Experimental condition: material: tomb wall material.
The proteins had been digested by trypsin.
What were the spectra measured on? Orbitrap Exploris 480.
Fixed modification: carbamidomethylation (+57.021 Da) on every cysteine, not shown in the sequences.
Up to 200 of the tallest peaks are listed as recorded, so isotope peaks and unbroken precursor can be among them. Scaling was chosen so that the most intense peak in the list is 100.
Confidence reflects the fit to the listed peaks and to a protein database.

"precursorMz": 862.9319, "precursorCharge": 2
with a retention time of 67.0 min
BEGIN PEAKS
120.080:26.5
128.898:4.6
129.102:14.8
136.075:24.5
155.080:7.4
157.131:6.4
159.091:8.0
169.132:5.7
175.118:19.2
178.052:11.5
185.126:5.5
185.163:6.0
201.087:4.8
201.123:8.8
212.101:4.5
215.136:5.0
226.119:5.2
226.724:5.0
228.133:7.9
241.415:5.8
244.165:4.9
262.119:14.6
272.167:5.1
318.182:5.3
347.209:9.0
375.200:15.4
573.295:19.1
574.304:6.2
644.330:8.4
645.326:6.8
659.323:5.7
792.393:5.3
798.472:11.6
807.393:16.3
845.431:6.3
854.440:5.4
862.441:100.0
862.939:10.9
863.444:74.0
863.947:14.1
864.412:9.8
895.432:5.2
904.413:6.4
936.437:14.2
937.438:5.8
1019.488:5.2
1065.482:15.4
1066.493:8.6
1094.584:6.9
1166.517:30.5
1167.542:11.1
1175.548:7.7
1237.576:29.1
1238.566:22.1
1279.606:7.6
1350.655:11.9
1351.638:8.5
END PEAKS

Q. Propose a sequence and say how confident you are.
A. GGFILATEEYAPSVDR, 99%

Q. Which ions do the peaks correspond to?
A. imm(F) at 120.080, imm(Y) at 136.075, int(LA-28) at 157.131, y1 at 175.118, int(LA) at 185.126, b3 at 262.119, int(GFI) at 318.182, b4 at 375.200, y5 at 573.295, y6 at 644.330, y7 at 807.393, y8 at 936.437, y8 M+1 at 937.438, y9 at 1065.482, y9 M+1 at 1066.493, y10 at 1166.517, y11 at 1237.576, y12 at 1350.655

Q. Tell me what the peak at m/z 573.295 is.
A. The ion observed at m/z 573.295 is y5. It represents the last 5 residues (PSVDR), charge 1+.

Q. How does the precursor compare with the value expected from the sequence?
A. Against the calculated m/z of 862.9281, the error is +4.4 ppm.